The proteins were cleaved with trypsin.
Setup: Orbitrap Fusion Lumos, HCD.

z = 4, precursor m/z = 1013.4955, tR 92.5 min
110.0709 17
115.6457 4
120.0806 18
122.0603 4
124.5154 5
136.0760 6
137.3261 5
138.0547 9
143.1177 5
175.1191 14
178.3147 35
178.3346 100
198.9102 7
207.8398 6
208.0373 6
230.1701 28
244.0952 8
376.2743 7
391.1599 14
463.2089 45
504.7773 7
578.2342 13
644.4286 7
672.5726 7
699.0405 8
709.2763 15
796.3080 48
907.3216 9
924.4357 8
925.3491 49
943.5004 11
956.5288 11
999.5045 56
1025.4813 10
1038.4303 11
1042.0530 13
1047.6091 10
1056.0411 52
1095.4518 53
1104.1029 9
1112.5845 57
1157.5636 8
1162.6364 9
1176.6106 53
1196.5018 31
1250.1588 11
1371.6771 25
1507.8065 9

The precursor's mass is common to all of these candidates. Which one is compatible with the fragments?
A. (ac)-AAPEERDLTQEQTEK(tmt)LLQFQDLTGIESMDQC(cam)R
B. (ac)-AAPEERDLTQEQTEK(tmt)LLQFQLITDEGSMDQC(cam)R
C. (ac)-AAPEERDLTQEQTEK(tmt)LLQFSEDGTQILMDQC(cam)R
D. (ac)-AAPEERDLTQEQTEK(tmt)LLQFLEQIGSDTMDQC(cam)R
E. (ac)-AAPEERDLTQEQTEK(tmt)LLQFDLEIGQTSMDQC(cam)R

Candidate A. Match counts for b and y ions: 17 for A, 12 for B, 11 for C, 12 for D and 12 for E.

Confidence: 0.99
Fragment ions: imm F at 120.0806, y1 at 175.1191, intact tag at 230.1701, int FQD at 391.1599, y3 at 463.2089, y4 at 578.2342, y5 at 709.2763, y6 at 796.3080, b8 at 924.4357, y7 at 925.3491, b15^2+ at 999.5045, b9 at 1025.4813, y8 at 1038.4303, b16^2+ at 1056.0411, y9 at 1095.4518, b17^2+ at 1112.5845, b18^2+ at 1176.6106, y10 at 1196.5018, b19^2+ at 1250.1588, b21^2+ at 1371.6771